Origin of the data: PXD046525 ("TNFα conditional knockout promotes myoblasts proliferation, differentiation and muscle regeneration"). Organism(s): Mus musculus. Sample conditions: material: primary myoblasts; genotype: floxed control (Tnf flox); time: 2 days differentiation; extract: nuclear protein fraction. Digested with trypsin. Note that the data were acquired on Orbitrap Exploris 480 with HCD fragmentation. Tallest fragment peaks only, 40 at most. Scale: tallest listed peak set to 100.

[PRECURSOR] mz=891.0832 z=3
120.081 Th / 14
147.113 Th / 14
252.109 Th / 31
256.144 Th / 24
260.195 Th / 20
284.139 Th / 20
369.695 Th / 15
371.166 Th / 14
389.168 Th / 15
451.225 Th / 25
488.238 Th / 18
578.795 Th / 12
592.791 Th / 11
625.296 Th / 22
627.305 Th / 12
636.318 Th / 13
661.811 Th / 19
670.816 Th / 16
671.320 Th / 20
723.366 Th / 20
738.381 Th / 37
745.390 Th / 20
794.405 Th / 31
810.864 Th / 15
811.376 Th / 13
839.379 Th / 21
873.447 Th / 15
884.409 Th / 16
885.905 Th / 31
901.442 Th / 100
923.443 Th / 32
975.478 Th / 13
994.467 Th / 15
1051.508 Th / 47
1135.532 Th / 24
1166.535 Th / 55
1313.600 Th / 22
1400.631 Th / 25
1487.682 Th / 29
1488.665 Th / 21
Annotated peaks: 147.11 = y1 +K; 260.20 = y2 +I; 723.37 = y6; 794.41 = y7 +A; 923.44 = y8 +E; 1051.51 = y10 +GA; 1166.54 = y11 +D; 1313.60 = y12 +F; 1400.63 = y13 +S; 1487.68 = y14 +S; 885.91 = y16^2 +PW; 252.11 = b2 +NH; 389.17 = b3 +H; 488.24 = b4 +V; 625.30 = b5 +H; 738.38 = b6 +L; 369.70 = b6^2; 901.44 = b7 +Y; 451.23 = b7^2; 592.79 = b9^2 +PW; 810.86 = b13^2; 839.38 = b14^2 +G; 884.41 = b7-NH3; 627.31 = b10-H2O^2; 670.82 = b11-H2O^2; 1488.67 = b12-NH3; 873.45 = a7; 256.14 = internal-PW-CO; 284.14 = internal-PW; 120.08 = Imm-F; 671.32 = b11-H2O^2 isotope
Proposed peptide: NHHVHLYPWSSFDGAEASNFDIK
Reliability: 99%
Modifications: none
Chemical formula: C122H167N33O36
Mass error: +1.0 ppm
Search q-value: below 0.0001
Residues whose order the peaks leave open: N1-H2, P8-W9, S18-D21